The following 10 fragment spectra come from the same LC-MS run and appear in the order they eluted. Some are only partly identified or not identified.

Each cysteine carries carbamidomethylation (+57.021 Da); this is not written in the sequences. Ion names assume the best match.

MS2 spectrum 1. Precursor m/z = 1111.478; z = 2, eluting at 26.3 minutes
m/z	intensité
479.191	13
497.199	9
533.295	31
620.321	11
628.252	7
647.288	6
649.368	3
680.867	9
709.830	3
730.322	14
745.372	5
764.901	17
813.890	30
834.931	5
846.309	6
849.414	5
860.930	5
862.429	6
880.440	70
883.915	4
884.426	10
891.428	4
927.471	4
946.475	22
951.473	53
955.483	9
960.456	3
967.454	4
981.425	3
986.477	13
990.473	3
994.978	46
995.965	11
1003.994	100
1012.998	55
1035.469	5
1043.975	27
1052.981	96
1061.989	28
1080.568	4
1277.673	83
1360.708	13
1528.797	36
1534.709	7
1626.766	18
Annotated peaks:
y(5): 533.295
y(6): 620.321
y(8): 880.440
y(9): 951.473
y(12): 1277.673
y(15): 1626.766
y(15)^2: 813.890
y(16)^2: 849.414
y(8)-H2O: 862.429
y(13)-H3PO4: 1360.708
y(13)-H3PO4^2: 680.867
y(15)-H3PO4: 1528.797
y(15)-H3PO4^2: 764.901
y(17)-H3PO4^2: 883.915
b(6)-H3PO4: 497.199
b(9)-H3PO4: 846.309
parent-H3PO4^2: 1061.989
Candidate sequences: {"DGPSS[Phospho]APAT[Phospho]PTKAPYSPTTSK as its M+1 isotope": 0.65, "DGPS[Phospho]SAPAT[Phospho]PTKAPYSPTTSK as its M+1 isotope": 0.25}

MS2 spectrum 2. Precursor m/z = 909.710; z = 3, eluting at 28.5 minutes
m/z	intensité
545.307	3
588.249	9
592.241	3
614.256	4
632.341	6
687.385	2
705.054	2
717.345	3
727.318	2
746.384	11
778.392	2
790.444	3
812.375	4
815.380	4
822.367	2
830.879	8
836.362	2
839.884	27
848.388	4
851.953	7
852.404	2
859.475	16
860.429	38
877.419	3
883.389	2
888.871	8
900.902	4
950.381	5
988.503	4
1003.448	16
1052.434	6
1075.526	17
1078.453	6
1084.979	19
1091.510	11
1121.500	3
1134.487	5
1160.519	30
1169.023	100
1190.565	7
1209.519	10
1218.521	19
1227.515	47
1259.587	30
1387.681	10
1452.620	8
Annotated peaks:
y(5): 545.307
y(6): 632.341
y(7): 746.384
y(8): 859.475
y(9): 988.503
y(10): 1075.526
y(11): 1190.565
y(19)^2: 1052.434
y(12)-H3PO4: 1259.587
y(13)-H3PO4: 1387.681
y(19)-H3PO4^2: 1003.448
y(20)-H3PO4^2: 1084.979
y(22)-H3PO4^2: 1169.023
y(22)-NH3^2: 1209.519
b(24)-H3PO4^2: 1227.515
Candidate sequences: {"GSM[Oxidation]PAYSGNNMDKS[Phospho]DSELNSEVAAR as its M+1 isotope": 0.90, "GSM[Oxidation]PAYS[Phospho]GNNMDKSDSELNSEVAAR as its M+1 isotope": 0.10}
Explained intensity: 57%
Cleavages seen: 8 of 24

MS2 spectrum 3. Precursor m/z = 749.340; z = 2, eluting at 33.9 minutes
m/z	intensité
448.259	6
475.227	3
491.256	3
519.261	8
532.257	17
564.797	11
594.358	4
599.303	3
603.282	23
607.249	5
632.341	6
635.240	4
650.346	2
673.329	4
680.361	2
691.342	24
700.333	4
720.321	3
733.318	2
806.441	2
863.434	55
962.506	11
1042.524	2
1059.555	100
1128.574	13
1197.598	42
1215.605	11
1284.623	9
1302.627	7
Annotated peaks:
y(4): 475.227
y(6): 603.282
y(8): 863.434
y(9): 962.506
y(10): 1059.555
b(6): 635.240
y(7)-NH3: 733.318
y(10)-NH3: 1042.524
y(11)-H3PO4: 1128.574
y(11)-H3PO4^2: 564.797
y(12)-H3PO4: 1215.605
y(13)-H3PO4: 1302.627
b(7)-H3PO4: 650.346
a(6): 607.249
Candidate sequences: {"PSSS[Phospho]PVIFAGGQDR": 0.98}
Explained intensity: 65%
Cleavages seen: 5 of 13

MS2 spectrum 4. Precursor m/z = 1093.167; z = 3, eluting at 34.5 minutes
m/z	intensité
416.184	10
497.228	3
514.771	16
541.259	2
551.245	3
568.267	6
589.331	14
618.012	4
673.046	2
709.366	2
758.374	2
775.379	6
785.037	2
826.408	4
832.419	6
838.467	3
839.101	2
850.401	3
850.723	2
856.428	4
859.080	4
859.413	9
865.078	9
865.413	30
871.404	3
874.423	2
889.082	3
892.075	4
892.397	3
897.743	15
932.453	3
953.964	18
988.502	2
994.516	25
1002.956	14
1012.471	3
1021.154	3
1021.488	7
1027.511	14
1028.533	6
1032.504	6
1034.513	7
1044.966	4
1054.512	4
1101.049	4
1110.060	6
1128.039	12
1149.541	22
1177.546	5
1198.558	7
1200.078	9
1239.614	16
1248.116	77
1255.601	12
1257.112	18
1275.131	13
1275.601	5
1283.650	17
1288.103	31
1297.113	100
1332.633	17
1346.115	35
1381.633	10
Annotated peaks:
y(7): 775.379
y(9): 1028.533
y(9)^2: 514.771
y(18)^2: 1002.956
y(24)^2: 1346.115
y(25)^2: 1381.633
b(4): 416.184
y(18)-H3PO4^2: 953.964
y(21)-H3PO4^2: 1149.541
y(22)-H3PO4^2: 1200.078
y(24)-H3PO4^2: 1297.113
y(25)-H3PO4^2: 1332.633
b(6)-H2O: 568.267
Candidate sequences: {"GTQEVAPPTPLT[Phospho]PTSHTANTS[Phospho]PRPVSGMER as its M+1 isotope": 0.60, "GTQEVAPPT[Phospho]PLTPTSHTANTS[Phospho]PRPVSGMER as its M+1 isotope": 0.10, "GTQEVAPPTPLT[Phospho]PTS[Phospho]HTANTSPRPVSGMER as its M+1 isotope": 0.05}

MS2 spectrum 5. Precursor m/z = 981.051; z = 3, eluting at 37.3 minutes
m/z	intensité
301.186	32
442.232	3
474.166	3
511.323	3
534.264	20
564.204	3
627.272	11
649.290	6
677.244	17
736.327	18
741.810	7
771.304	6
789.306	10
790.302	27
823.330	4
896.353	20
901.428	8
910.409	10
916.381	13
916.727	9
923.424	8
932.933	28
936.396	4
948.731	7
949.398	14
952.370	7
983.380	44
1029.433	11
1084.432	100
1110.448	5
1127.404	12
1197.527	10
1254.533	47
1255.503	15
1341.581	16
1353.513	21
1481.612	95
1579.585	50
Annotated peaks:
y(5): 534.264
y(6): 649.290
y(7): 736.327
y(8): 896.353
y(9): 983.380
y(10): 1084.432
y(11): 1197.527
y(12): 1254.533
y(13): 1341.581
b(8): 823.330
Candidate sequences: {"ASDSM[Oxidation]DSLYS[Phospho]GQSSSSGITSCSDGTSNR as its M+1 isotope": 0.15, "ASDSM[Oxidation]DSLY[Phospho]SGQSSSSGITSCSDGTSNR as its M+1 isotope": 0.15, "ASDSM[Oxidation]DSLYSGQS[Phospho]SSSGITSCSDGTSNR as its M+1 isotope": 0.15, "ASDSM[Oxidation]DS[Phospho]LYSGQSSSSGITSCSDGTSNR as its M+1 isotope": 0.10}

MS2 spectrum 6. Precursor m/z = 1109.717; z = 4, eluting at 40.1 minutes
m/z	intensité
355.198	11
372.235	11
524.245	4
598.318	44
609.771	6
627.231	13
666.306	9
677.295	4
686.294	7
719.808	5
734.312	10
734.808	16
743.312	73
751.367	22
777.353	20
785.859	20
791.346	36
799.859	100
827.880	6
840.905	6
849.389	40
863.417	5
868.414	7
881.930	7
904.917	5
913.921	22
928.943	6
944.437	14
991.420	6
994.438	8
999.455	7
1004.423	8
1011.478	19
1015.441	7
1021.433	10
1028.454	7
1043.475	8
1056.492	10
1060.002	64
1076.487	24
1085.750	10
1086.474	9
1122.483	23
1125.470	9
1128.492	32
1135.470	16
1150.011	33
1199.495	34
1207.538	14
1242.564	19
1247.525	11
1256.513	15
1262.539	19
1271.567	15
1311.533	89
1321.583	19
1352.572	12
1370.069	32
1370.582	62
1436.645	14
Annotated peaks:
y(5): 598.318
y(8): 1021.433
b(8): 868.414
b(9): 999.455
b(10): 1128.492
b(12)^2: 686.294
b(13)^2: 743.312
b(14)^2: 799.859
b(15)^2: 849.389
b(16)^2: 913.921
y(3)-H2O: 355.198
y(24)-H3PO4^2: 1370.069
b(12)-H2O^2: 677.295
b(13)-H2O^2: 734.312
b(13)-NH3^2: 734.808
b(14)-NH3^2: 791.346
b(16)-H2O^2: 904.917
y(24)-H3PO4^2 13C: 1370.582
Candidate sequences: {"SKEGHSLEMENENLVENGADS[Phospho]DEDDNSFLKQQS[Phospho]PQEPK as its M+1 isotope": 0.30, "SKEGHSLEMENENLVENGADS[Phospho]DEDDN[Deamidated]SFLKQQS[Phospho]PQEPK": 0.25, "SKEGHSLEMENENLVENGADSDEDDNS[Phospho]FLKQQS[Phospho]PQEPK as its M+1 isotope": 0.15, "SKEGHSLEMENENLVEN[Deamidated]GADS[Phospho]DEDDNSFLKQQS[Phospho]PQEPK": 0.15}

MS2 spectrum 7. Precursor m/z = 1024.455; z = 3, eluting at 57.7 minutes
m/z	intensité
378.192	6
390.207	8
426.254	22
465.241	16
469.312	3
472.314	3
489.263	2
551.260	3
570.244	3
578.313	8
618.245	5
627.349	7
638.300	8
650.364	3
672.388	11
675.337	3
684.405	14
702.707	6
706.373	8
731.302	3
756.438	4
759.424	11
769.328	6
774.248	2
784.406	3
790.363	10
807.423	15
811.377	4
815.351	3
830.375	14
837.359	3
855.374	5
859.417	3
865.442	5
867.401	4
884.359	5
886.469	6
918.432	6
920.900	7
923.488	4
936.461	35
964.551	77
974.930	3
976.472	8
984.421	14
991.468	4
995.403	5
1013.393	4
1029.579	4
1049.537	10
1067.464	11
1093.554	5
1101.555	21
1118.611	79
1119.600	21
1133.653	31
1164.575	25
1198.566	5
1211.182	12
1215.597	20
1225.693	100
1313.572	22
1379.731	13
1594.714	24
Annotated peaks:
y(4): 378.192
y(6): 578.313
y(7): 706.373
y(8): 807.423
y(9): 936.461
y(10): 1049.537
y(11): 1164.575
y(15): 1594.714
b(7): 855.374
b(8): 984.421
b(10): 1198.566
b(11): 1313.572
y(12)-H2O^2: 638.300
b(4)-H3PO4: 426.254
b(7)-H2O: 837.359
b(9)-H2O: 1067.464
b(11)-H3PO4: 1215.597
parent-H3PO4^3: 991.468
internal-PSFETL: 675.337
Candidate sequences: {"RSS[Phospho]LPSFETLDYGDEEDIETQLSSSGK as its M+1 isotope": 0.45, "RS[Phospho]SLPSFETLDYGDEEDIETQLSSSGK as its M+1 isotope": 0.40, "RSSLPS[Phospho]FETLDYGDEEDIETQLSSSGK as its M+1 isotope": 0.10}

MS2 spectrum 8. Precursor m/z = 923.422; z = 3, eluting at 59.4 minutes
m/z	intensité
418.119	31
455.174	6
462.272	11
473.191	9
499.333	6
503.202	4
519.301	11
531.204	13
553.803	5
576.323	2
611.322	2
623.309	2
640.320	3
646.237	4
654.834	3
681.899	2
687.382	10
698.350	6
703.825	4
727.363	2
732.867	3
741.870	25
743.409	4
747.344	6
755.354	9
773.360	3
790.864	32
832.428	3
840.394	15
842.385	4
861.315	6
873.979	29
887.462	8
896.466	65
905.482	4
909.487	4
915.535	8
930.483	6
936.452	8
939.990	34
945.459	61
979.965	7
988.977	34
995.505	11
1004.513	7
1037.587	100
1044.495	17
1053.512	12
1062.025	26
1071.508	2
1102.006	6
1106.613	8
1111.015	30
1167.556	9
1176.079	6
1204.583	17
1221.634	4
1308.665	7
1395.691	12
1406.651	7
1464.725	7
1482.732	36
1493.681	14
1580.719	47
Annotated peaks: no assignments
Candidate sequences: no confident match

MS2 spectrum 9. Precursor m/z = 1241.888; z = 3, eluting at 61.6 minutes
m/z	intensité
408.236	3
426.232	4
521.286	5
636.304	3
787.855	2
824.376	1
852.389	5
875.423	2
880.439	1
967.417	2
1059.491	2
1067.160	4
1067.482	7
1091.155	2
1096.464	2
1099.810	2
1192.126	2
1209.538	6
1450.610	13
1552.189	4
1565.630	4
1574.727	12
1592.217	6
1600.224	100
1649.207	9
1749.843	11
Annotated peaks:
y(4): 521.286
y(5): 636.304
y(7): 852.389
y(8): 967.417
y(9): 1096.464
y(10): 1209.538
y(30)^2: 1649.207
b(5): 426.232
y(13)-H3PO4: 1450.610
y(14)-H3PO4: 1565.630
y(30)-H3PO4^2: 1600.224
Candidate sequences: {"GSPLAPGPACGALRPAEWGTLDGS[Phospho]DLEDTDDAFQR as its M+1 isotope": 0.90}
Explained intensity: 71%
Cleavages seen: 7 of 34

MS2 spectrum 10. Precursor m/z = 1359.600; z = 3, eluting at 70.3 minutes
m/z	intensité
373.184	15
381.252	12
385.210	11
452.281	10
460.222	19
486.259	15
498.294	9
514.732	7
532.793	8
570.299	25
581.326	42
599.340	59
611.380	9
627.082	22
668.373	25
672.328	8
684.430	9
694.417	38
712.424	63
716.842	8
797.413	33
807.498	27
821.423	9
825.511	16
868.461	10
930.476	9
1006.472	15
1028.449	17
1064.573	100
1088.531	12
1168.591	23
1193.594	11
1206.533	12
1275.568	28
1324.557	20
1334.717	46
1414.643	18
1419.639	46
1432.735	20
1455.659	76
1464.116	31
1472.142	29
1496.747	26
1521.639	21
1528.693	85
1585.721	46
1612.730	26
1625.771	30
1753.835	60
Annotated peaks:
y(7): 797.413
y(8): 868.461
y(10): 1064.573
y(10)^2: 532.793
y(11): 1193.594
b(6): 599.340
b(7): 712.424
b(8): 825.511
b(13): 1432.735
b(4)-H2O: 381.252
b(5)-H2O: 452.281
b(6)-H2O: 581.326
b(7)-H2O: 694.417
b(8)-H2O: 807.498
a(7): 684.430
internal-AAEL: 385.210
Candidate sequences: {"LLTAAELLLDYDTGSEEAEEGAES[Phospho]S[Phospho]QEPVAHTVSEPK as its M+1 isotope": 0.10, "LLTAAELLLDYDTGS[Phospho]EEAEEGAESS[Phospho]QEPVAHTVSEPK as its M+1 isotope": 0.10, "LLTAAELLLDYDTGS[Phospho]EEAEEGAES[Phospho]SQEPVAHTVSEPK as its M+1 isotope": 0.10, "LLTAAELLLDYDT[Phospho]GSEEAEEGAESS[Phospho]QEPVAHTVSEPK as its M+1 isotope": 0.05}

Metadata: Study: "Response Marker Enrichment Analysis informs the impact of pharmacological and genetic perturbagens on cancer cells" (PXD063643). Sample species: Homo sapiens. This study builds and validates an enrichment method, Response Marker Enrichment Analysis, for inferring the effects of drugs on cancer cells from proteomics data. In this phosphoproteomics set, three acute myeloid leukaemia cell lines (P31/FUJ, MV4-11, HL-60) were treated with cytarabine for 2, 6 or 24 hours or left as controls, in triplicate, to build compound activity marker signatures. Digestion of the proteins employed trypsin. Acquisition was done on Q Exactive.